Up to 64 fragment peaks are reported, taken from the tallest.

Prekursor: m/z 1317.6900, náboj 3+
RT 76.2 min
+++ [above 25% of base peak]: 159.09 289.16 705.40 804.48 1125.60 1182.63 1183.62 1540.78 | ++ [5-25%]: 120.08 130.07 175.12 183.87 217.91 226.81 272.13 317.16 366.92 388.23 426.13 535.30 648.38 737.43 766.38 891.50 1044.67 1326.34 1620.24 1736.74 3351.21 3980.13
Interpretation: ANAPPSEVLLTN(deam)LWSLSVAIFSVGGMIGSFSVGLFVNR (75%); or ANAPPSEVLLTNLWSLSVAIFSVGGMIGSFSVGLFVNR via the M+1 peak (15%)
Deamidation and a 13C precursor both add about 1 Da.
Protein: Solute carrier family 2, facilitated glucose transporter member 14 (SLC2A14, Q8TDB8)
Fragment matches, assuming the first:
175.12 → y1
289.16 → y2
388.23 → y3
535.30 → y4
648.38 → y5
705.40 → y6
804.48 → y7
891.50 → y8
1125.60 → y10
1182.63 → y11
1540.78 → y15
766.38 → b8
272.13 → y2-NH3
120.08 → F immonium
159.09 → W immonium

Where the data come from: Sampled organism(s): Homo sapiens. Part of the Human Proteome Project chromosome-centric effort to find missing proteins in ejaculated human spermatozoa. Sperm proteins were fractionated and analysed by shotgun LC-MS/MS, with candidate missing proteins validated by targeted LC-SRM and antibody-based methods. Conditions of this sample: material: ejaculated spermatozoa. The digestion used trypsin. Fragmentation technique: HCD.